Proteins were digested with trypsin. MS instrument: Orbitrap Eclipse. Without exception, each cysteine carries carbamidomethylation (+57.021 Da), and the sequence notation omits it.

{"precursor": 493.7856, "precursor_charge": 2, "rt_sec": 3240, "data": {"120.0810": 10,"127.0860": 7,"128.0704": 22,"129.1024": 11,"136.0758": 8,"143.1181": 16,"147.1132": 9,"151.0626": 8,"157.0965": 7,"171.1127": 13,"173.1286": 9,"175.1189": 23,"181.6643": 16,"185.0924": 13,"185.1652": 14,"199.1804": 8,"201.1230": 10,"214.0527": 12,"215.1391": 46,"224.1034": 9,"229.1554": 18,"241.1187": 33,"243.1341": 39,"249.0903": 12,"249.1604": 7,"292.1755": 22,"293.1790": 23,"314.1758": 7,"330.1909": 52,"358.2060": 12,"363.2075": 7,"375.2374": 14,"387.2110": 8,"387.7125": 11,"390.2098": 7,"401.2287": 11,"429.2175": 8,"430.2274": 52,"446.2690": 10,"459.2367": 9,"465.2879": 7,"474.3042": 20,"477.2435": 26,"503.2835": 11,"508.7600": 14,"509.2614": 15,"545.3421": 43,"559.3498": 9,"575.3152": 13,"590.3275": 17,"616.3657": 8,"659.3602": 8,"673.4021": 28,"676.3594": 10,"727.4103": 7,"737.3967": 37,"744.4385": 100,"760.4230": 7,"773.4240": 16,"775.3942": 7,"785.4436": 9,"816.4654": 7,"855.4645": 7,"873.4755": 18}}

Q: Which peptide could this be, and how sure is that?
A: LEAQAVLSR
Chance of being right: 0.99

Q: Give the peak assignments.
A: 175.1189 [y1]; 215.1391 [a2]; 243.1341 [b2]; 314.1758 [b3]; 358.2060 [y3-NH3]; 375.2374 [y3]; 474.3042 [y4]; 545.3421 [y5]; 673.4021 [y6]; 727.4103 [y7-NH3]; 744.4385 [y7]; 855.4645 [y8-H2O]; 873.4755 [y8]
Probably co-isolated: TM(+15.99)FISGASR (2+), giving 249.0903 [b2]; 390.2098 [y4]; 477.2435 [y5]; 590.3275 [y6]; 737.3967 [y7]